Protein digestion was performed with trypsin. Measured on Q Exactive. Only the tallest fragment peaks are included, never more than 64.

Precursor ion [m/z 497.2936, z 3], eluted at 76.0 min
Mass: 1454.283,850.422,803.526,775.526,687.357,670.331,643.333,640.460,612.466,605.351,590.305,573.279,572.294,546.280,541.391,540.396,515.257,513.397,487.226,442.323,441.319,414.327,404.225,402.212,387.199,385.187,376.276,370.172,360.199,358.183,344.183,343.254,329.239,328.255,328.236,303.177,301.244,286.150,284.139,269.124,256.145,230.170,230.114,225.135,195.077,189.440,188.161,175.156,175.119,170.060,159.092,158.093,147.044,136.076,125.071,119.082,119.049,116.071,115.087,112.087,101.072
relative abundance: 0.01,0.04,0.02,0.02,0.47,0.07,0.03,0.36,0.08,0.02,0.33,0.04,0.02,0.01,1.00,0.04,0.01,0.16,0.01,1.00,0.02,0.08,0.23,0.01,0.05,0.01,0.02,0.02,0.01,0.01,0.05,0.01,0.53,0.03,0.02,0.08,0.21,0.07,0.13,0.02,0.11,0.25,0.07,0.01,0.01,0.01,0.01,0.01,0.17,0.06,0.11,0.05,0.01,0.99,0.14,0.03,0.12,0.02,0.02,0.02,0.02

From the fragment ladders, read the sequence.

Neutral mass 1488.859 Da (precursor m/z 497.2936, 3+).

The y ladder begins at 19.018 (water plus a proton) and is read from the C-terminus:
y1 175.119: +156.101 = R
y2 303.177: +128.058 = Q
y3 404.225: +101.048 = T
y4 590.305: +186.080 = W
y5 687.357: +97.052 = P
y6 850.422: +163.065 = Y
Going from the last y ion to the whole peptide (MH+): 639.44 = an open gap

b series (read from the N-terminus; start 1.007, a proton):
b1 329.239: +328.232 = V with the terminal +229.16
b2 442.323: +113.084 = L/I
b3 541.391: +99.068 = V
b4 640.460: +99.069 = V
b5 803.526: +163.066 = Y

matched_peptide = (+229.16)-VLVVYPWTQR; calculated_mass = 1488.866 Da. The steps do not tell L from I, so the letters chosen there are not shown by the ladders.

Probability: 99%
Peak labels: y1+ at 175.12, y2+ at 303.18, y3+ at 404.23, y4+ at 590.31, y5+ at 687.36, y5++ at 344.18, y6+ at 850.42, b1+ at 329.24, b2+ at 442.32, b3+ at 541.39, b4+ at 640.46, b5+ at 803.53, y1-NH3+ at 158.09, y2-NH3+ at 286.15, y3-NH3+ at 387.20, y4-H2O+ at 572.29, y4-NH3+ at 573.28, y5-NH3+ at 670.33, a1+ at 301.24, a2+ at 414.33, a3+ at 513.40, a4+ at 612.47, a5+ at 775.53, internal-TQ at 230.11, internal-PW-CO at 256.15, internal-PW at 284.14, internal-PWT at 385.19, Imm-Q at 101.07, Imm-R-NH3 at 112.09, Imm-Y at 136.08, Imm-W at 159.09, tag ion at 230.17